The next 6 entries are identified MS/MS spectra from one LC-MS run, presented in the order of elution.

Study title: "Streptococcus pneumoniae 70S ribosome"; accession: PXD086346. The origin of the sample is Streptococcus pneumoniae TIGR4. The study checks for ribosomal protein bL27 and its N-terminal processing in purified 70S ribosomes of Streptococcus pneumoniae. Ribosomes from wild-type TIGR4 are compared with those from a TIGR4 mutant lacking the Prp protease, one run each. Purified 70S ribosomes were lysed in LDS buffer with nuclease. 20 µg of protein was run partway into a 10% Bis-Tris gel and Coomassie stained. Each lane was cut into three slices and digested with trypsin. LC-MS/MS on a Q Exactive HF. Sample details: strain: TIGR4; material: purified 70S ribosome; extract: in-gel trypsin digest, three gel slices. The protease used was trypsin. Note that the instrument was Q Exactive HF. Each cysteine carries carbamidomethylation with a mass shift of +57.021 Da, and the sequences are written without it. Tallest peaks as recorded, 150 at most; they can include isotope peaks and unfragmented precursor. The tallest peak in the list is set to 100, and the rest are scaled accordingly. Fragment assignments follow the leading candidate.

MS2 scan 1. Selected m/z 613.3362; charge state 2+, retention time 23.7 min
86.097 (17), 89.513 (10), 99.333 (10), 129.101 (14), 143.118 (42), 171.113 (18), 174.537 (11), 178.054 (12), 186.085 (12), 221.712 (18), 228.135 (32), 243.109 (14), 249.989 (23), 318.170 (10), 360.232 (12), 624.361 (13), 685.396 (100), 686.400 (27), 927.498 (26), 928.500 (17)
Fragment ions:
mz,ion
360.232,y3
685.396,y6
927.498,y9
171.113,b2
228.135,b3
129.101,y1-H2O
143.118,a2
186.085,GQ internal
243.109,GGQ internal
86.097,imm(L/I)
686.400,y6 isotope
928.500,y9 isotope
Peptide candidates:
* GLGAGGQPEVGRK: 90%

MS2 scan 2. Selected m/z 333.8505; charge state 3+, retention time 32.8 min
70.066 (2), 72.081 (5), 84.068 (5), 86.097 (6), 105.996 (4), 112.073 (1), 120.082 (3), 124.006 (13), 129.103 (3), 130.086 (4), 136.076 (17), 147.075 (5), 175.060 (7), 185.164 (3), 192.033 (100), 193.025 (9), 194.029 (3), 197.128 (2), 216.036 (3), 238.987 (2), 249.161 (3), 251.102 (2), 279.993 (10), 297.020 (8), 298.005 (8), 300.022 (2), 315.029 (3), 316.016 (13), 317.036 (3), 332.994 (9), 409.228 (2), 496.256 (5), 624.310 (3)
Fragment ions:
mz,ion
409.228,y3
496.256,y4
624.310,y5
249.161,a2
70.066,imm(P)
72.081,imm(V)
86.097,imm(L/I)
136.076,imm(Y)
Peptide candidates:
* YLVQSPHR: 90%

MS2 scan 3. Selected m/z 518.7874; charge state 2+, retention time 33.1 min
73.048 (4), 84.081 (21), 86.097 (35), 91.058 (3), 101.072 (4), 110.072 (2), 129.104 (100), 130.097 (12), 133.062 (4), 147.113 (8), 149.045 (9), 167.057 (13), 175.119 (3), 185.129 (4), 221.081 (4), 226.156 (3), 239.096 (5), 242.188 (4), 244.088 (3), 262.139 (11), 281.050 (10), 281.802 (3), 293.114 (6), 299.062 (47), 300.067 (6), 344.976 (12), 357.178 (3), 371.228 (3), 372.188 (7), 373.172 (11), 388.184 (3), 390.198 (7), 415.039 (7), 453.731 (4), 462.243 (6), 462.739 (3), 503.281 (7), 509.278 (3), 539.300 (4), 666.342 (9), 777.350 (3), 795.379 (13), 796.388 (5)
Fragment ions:
mz,ion
147.113,y1
262.139,y2
390.198,y3
503.281,y4
666.342,y5
795.379,y6
462.243,y7²⁺
242.188,b2
371.228,b3
129.104,y1-H2O
372.188,y3-H2O
373.172,y3-NH3
453.731,y7-NH3²⁺
357.178,LQD internal
84.081,imm(K-NH3)
86.097,imm(L/I)
101.072,imm(Q)
796.388,y6 isotope
Peptide candidates:
* IKEYLQDK: 99%

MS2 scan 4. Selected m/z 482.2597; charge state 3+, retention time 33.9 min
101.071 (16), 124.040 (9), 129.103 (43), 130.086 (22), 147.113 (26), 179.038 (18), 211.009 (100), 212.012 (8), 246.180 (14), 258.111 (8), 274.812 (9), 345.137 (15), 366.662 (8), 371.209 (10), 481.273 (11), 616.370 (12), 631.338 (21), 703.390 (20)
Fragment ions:
mz,ion
147.113,y1
246.180,y2
616.370,y5
703.390,y6
129.103,y1-H2O
130.086,y1-NH3
101.071,imm(Q)
Peptide candidates:
* KIEQDQSEQIVK: 90%

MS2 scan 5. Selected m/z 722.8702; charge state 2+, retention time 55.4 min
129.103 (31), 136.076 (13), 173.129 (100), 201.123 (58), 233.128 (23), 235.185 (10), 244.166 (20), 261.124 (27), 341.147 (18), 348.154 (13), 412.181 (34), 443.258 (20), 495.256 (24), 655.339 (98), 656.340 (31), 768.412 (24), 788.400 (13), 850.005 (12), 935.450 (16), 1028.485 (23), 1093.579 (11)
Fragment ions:
mz,ion
244.166,y2
443.258,y4
655.339,y6
768.412,y7
201.123,b2
129.103,y1-H2O
173.129,a2
233.128,PY-CO internal
261.124,PY internal
341.147,PDQ internal
348.154,SPY internal
412.181,PDQA internal
136.076,imm(Y)
656.340,y6 isotope
Peptide candidates:
* SLESPYIPDQAPK: 90%

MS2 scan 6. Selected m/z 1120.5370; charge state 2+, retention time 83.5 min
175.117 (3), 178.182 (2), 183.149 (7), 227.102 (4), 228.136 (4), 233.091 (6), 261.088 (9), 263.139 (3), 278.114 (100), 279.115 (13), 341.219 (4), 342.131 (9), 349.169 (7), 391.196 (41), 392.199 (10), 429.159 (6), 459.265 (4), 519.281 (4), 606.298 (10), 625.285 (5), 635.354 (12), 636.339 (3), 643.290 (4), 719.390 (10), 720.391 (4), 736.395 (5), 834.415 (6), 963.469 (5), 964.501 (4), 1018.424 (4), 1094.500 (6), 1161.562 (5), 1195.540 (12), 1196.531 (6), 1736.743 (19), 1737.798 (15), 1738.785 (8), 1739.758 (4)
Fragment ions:
mz,ion
349.169,y3
519.281,y5
606.298,y6
719.390,y7
834.415,y8
963.469,y9
1094.500,y10
1195.540,y11
278.114,b2
391.196,b3
261.088,b2-NH3
227.102,PE internal
341.219,NLL internal
342.131,PED internal
429.159,PEDS internal
643.290,PEDSIT internal
279.115,b2 isotope
392.199,b3 isotope
720.391,y7 isotope
Peptide candidates:
* YNLLPEDSITMEDLSGLSDK: 99%